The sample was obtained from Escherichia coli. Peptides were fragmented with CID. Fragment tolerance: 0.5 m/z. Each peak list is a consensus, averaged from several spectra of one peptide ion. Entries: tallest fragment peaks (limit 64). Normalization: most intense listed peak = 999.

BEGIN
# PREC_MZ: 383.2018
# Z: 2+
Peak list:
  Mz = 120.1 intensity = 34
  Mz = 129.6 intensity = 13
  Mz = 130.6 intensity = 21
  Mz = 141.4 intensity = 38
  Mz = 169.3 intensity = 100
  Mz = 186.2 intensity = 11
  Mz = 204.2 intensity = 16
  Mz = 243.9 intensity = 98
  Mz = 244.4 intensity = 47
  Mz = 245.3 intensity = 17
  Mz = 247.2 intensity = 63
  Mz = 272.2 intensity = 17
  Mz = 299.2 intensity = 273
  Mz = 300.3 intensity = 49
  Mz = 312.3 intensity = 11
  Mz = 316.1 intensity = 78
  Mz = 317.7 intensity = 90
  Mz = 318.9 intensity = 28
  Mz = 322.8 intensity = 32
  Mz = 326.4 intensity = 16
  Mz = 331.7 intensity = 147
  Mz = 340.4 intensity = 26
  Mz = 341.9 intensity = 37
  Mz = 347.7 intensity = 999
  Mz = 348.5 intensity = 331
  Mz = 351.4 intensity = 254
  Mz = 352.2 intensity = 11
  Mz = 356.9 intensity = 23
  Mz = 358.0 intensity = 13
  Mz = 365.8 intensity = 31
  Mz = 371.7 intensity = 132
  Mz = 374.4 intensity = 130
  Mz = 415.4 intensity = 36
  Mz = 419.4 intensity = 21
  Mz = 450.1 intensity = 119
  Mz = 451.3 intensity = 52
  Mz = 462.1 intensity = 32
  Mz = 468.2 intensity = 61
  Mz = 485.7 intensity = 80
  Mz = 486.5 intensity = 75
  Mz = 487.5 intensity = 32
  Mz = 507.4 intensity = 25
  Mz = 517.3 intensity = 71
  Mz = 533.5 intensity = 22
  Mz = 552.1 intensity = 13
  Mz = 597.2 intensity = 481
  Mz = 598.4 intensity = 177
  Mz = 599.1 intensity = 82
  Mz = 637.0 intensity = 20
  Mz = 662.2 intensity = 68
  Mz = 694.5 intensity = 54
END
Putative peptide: APFVM[Oxidation]GK [confident]
Mods: oxidation on M5 | Theoretical neutral mass: 764.3891 Da | Explained intensity: 55% | Protein match: 3-oxoadipyl-CoA/3-oxo-5,6-dehydrosuberyl-CoA thiolase (paaJ, P0C7L2) | Location: 123-129 | Protein's organism: Escherichia coli | Stretches of unproven order: G6-K7
Annotated peaks:
120.1  F immonium
169.3  b2
204.2  y2
299.2  y5^2 or b3-NH3
316.1  b3
347.7  y6^2
351.4  y3
352.2  y3 13C
374.4  precursor-H2O^2
415.4  b4
450.1  y4
597.2  y5
694.5  y6